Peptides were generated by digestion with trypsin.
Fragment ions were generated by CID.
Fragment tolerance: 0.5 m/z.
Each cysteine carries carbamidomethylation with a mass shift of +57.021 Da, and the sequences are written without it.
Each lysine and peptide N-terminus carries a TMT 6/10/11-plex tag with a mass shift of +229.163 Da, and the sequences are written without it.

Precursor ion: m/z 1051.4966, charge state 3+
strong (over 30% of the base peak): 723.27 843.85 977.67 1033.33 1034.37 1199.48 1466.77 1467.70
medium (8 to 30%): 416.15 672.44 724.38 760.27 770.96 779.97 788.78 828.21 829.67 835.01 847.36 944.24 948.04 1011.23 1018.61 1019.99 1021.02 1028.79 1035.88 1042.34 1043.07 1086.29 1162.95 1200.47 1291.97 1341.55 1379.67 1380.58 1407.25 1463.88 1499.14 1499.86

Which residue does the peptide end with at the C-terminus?
Histidine, written H.

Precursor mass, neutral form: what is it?
3151.468 Da, calculated as (m/z − 1.00728) × 3.

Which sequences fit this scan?
ADSQEPSHFDSQQPAVLEEEEVMIAH - 99%

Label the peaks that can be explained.
843.85,b13^2+
1466.77,y13
977.67,b16^2+
1467.70,y13 isotope
1199.48,y10
760.27,b5
779.97,b12^2+
672.44,b10^2+
1463.88,b24^2+
1499.14,b25^2+
416.15,b2
788.78,y14-H2O^2+
1086.29,y9
944.24,b7
1291.97,b21^2+
1162.95,b19^2+
1341.55,b22^2+
835.01,b13-H2O^2+
828.21,y7
1407.25,b23^2+
1200.47,y10 isotope

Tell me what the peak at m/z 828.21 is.
m/z 828.21 represents y7, namely the last 7 residues (EEVMIAH), charge 1+.

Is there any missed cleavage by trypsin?
There are none.

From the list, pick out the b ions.
b2, b5, b7, b10, b12, b13, b16, b19, b21, b22, b23, b24 and b25.